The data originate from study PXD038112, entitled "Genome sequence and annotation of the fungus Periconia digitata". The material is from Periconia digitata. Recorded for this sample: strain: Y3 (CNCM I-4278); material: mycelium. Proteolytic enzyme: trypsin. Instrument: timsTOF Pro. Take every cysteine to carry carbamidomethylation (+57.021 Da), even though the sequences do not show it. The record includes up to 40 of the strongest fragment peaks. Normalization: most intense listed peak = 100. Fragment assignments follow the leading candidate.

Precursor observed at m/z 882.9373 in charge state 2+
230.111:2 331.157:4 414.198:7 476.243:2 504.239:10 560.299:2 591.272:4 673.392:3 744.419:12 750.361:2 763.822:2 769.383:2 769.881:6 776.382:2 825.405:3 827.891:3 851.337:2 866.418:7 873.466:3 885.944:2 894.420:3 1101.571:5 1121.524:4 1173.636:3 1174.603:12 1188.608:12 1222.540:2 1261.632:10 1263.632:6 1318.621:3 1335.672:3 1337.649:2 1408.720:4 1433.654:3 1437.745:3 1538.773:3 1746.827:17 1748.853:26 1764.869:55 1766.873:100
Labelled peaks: y11 1174.60, y12 1261.63, y13 1408.72, b5 504.24, b6 591.27, b12 1222.54, prec 1764.87
Peptide call: AGDLFSPDTNFGPLVSK [0.70] / anything else [0.30]
Observed mass: 1763.860 Da